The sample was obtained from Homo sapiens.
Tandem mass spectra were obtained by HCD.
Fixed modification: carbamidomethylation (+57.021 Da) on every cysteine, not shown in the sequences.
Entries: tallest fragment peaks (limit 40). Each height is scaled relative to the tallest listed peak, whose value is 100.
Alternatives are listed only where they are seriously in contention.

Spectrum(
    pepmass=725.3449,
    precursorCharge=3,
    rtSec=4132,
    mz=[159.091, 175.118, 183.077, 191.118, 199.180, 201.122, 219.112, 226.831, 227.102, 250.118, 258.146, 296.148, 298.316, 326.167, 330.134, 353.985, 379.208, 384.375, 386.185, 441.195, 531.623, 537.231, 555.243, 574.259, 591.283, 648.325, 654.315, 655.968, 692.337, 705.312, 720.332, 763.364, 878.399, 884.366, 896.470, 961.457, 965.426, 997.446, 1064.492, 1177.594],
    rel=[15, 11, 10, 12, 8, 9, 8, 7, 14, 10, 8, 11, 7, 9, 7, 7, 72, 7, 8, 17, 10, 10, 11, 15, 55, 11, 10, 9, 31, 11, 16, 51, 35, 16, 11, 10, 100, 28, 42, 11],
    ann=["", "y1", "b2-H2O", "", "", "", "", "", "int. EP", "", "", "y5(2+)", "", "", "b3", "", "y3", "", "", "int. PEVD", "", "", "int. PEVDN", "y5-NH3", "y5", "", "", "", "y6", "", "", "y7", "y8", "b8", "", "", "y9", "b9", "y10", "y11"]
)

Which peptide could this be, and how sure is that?
1. EAEPEVDNLLVSDATPDGFR: near certain

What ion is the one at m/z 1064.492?
The m/z 1064.492 peak is y10, meaning the last 10 residues (VSDATPDGFR), charge 1+.

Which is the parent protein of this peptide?
Tenascin (TNC, P24821), residues 1618 to 1637.

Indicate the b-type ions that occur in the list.
b3, b8 and b9.

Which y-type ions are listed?
y1, y3, y5, y6, y7, y8, y9, y10 and y11.